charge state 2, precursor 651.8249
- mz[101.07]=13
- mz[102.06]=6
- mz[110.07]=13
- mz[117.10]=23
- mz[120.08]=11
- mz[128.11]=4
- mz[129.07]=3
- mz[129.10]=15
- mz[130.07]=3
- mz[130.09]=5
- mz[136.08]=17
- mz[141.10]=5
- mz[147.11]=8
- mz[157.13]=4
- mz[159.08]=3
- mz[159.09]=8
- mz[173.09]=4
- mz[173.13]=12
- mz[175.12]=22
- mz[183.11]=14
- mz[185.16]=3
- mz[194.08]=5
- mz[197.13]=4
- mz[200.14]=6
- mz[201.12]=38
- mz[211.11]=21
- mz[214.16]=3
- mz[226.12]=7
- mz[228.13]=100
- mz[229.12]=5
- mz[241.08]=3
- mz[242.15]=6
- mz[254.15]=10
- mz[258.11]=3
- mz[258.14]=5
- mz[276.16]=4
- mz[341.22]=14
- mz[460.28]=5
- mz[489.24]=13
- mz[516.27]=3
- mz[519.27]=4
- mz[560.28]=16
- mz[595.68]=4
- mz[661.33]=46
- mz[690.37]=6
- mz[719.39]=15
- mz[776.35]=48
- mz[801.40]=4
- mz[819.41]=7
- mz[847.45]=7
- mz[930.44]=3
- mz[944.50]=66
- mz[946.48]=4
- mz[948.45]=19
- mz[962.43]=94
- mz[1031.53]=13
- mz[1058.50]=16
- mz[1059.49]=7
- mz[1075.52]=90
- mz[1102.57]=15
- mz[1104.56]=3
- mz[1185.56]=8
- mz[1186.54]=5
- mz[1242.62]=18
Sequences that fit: {"VQIWDTAGQER": "99%"}
Modifications: none
Monoisotopic mass: 1301.6364 Da
Share of listed intensity explained: 56%
Bonds covered: 7 of 10
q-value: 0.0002
Source protein: Small GTP-binding protein Rab11 (Tb08.29H22.590, D6XLG8)
Species: Trypanosoma brucei
Order not fixed by the main ion series: V1-Q2, G8-E10
Assigned peaks: 101.07 (Imm-Q); 102.06 (Imm-E); 129.07 (internal AG); 159.09 (Imm-W); 173.09 (internal TA); 175.12 (y1); 200.14 (a2); 211.11 (b2-NH3); 214.16 (internal QI-CO); 228.13 (b2); 242.15 (internal QI); 258.11 (internal QE); 341.22 (b3); 489.24 (y4); 560.28 (y5); 661.33 (y6); 776.35 (y7); 962.43 (y8); 1058.50 (y9-NH3); 1075.52 (y9); 1185.56 (y10-H2O); 1186.54 (y10-NH3)

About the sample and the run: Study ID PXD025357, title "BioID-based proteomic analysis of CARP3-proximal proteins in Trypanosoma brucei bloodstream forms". Sample origin: Trypanosoma brucei. Sample details: material: cells; time: bloodstream form. Enzyme: trypsin. The instrument used was Q Exactive. These are deconvoluted peaks, so an ion of higher charge, the precursor included, can appear at its 1+ m/z.